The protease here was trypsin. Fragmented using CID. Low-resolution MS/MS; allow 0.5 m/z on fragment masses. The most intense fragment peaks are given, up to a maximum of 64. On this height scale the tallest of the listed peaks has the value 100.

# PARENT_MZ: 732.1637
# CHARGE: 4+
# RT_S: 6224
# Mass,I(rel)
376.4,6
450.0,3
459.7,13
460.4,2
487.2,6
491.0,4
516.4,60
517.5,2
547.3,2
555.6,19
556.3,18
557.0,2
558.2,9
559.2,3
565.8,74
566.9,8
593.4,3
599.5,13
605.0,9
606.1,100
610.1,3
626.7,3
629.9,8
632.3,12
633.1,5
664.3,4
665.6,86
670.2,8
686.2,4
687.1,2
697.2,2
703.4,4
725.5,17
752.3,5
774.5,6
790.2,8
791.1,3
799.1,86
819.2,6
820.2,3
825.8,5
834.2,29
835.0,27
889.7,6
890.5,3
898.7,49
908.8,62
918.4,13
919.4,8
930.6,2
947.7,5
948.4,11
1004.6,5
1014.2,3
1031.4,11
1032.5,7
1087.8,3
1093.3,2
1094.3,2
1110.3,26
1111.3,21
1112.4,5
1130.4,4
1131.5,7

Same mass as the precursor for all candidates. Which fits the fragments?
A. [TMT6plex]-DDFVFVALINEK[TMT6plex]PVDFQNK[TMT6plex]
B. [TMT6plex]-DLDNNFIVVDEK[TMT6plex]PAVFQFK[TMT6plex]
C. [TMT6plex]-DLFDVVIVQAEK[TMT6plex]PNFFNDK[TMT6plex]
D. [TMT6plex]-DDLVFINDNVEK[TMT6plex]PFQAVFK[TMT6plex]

The answer is C. Matched ions (b and y): 4 for A, 6 for B, 25 for C and 8 for D.

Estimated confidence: very strong, 99%
Annotation:
459.7: b6++
491.0: y2+
555.6: y7++
565.8: b8++
599.5: y11+++
605.0: y3+ or b3+
629.9: b9++
632.3: y12+++
665.6: b10++
670.2: y13+++
752.3: y4+
799.1: y9++
819.2: b5+
820.2: b5+ iso1
834.2: y10++
898.7: y11++
908.8: b12++
918.4: b6+
919.4: b6+ iso1
1004.6: y13++
1031.4: b7+
1032.5: b7+ iso1
1110.3: y7+
1111.3: y7+ iso1
1130.4: b8+